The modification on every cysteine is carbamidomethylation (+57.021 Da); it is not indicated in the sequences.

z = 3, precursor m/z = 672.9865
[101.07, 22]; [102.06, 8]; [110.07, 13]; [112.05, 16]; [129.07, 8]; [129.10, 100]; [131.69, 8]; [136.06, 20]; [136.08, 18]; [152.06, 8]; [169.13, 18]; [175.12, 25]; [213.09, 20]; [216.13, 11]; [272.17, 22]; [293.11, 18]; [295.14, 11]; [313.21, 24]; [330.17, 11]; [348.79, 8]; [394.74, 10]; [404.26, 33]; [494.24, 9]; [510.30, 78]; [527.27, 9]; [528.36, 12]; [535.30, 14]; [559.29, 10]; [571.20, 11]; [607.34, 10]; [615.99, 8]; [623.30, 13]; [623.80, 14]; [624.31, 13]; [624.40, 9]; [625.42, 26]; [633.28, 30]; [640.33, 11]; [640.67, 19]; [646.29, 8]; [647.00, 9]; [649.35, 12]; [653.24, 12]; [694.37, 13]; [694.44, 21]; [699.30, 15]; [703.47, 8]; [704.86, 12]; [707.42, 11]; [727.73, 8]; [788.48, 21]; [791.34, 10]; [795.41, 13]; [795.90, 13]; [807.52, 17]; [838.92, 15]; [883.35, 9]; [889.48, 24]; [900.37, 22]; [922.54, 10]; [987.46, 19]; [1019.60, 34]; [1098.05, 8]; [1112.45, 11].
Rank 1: NSKYEYDPDIS[+79.9663]PPRKK - 0.99
Monoisotopic mass: 2015.9354 Da
Mass error: +1.1 ppm
Matched intensity: 48%
Protein match: BUD13 homolog (BUD13, Q9BRD0)
Residues: 315-330
Protein's organism: Homo sapiens
Neutral mass: 2015.938 Da
Explained peaks:
ion	m/z
immonium E	102.06
y1-H2O	129.10
immonium Y	136.08
y5 2+	313.21
b3	330.17
y7-H3PO4 2+	404.26
y9-H3PO4 2+	510.30
y4	528.36
y9 2+	559.29
internal YEYD	571.20
y5	625.42
prec-H3PO4 3+	640.33
prec-H3PO4 3+ iso1	640.67
y11-H3PO4 2+	649.35
y6-H3PO4	694.44
y13-H3PO4 2+	795.41
y13-H3PO4 2+ iso1	795.90
y7-H3PO4	807.52
b7-NH3	883.35
b7	900.37
y8-H3PO4	922.54
y9-H3PO4	1019.60
b9	1112.45

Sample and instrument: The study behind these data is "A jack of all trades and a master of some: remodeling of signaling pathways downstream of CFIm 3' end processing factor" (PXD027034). Source species: Homo sapiens. Experimental condition: material: cultured cells (cell line). The peptides were measured on Q Exactive HF.